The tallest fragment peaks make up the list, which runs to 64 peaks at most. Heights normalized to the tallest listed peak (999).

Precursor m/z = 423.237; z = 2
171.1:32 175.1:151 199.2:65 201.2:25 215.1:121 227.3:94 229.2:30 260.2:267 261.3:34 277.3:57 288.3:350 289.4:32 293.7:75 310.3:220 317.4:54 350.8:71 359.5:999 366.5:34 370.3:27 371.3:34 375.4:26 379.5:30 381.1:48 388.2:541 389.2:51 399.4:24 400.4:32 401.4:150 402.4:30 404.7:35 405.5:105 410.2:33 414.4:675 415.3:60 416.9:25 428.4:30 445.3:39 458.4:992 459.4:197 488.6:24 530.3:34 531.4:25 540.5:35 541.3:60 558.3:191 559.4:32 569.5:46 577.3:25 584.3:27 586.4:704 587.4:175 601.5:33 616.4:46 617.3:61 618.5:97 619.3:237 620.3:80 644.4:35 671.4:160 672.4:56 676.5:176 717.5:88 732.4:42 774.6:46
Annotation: 175.1 y1 +R, 288.3 y2 +L, 401.4 y3 +I, 458.4 y4 +G, 586.4 y5 +Q, 717.5 y6 +M, 359.5 y6^2+, 774.6 y7 +G, 260.2 b3 +AGM, 388.2 b4 +Q, 445.3 b5 +G, 558.3 b6 +I, 671.4 b7 +L, 541.3 b6-NH3, 530.3 a6, 414.4 prec-H2O^2+, 389.2 b4 isotope, 402.4 y3 isotope, 459.4 y4 isotope, 559.4 b6 isotope, 587.4 y5 isotope, 672.4 b7 isotope
Proposed sequence: AGMQGILR
Estimated probability: 99%
Also possible: none found
PTMs: none; Chemical formula: C35H64N12O10S; Residues the ladder does not order: none

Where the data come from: Species listed for the study: Bathymodiolus thermophilus and Bathymodiolus azoricus. Sample details: material: gill tissue. Cleaved with trypsin. Low-resolution MS/MS; allow 0.5 m/z on fragment masses.